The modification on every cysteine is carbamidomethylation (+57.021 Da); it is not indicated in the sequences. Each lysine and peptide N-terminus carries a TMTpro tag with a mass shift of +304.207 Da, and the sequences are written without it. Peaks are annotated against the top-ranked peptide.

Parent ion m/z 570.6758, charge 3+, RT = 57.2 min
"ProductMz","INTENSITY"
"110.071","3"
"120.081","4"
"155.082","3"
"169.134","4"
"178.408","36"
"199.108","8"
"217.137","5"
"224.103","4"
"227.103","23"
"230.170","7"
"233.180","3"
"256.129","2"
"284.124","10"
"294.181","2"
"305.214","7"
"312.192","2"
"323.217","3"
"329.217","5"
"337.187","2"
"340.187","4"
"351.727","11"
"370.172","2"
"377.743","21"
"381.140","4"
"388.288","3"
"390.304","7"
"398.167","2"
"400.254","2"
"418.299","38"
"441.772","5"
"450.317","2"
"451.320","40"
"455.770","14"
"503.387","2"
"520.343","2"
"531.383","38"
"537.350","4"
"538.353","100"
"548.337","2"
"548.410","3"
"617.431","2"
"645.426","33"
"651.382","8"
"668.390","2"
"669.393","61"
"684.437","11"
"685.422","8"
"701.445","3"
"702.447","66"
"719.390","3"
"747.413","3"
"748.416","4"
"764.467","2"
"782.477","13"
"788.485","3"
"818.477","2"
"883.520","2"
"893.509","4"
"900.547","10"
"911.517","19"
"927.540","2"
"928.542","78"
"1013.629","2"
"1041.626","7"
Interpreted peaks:
451.320,y1 +K
538.353,y2 +S
669.393,y3 +M
782.477,y4 +I
911.517,y5 +E
418.299,b1 +L
531.383,b2 +I
645.426,b3 +N
702.447,b4 +G
928.542,b6 +PE
1041.626,b7 +I
520.343,y2-H2O
651.382,y3-H2O
764.467,y4-H2O
893.509,y5-H2O
684.437,b4-H2O
685.422,b4-NH3
390.304,a1
503.387,a2
617.431,a3
900.547,a6
1013.629,a7
155.082,internal GP
199.108,internal PE-CO
227.103,internal PE
284.124,internal GPE
340.187,internal PEI
398.167,internal NGPE
305.214,cleaved tag
Proposed peptide: LINGPEIMSK
Match probability: 0.99
Modified residues: only the fixed ones
Elemental formula: C64[13C]14H134N14[15N]4O21S
Monoisotopic mass: 1709.0043 Da
Precursor mass error: +0.8 ppm
Intensity explained: 77%
Bonds covered: 9 of 9
Source protein: Transitional endoplasmic reticulum ATPase (VCP, P55072)
Location: 268-277
Measured neutral mass: 1709.006 Da
Specificity: one end was not made by the enzyme

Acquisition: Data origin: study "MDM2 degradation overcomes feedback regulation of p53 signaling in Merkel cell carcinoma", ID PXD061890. The sample under study is from Homo sapiens. The proteins were cleaved with trypsin. Acquisition: HCD on Orbitrap Fusion Lumos.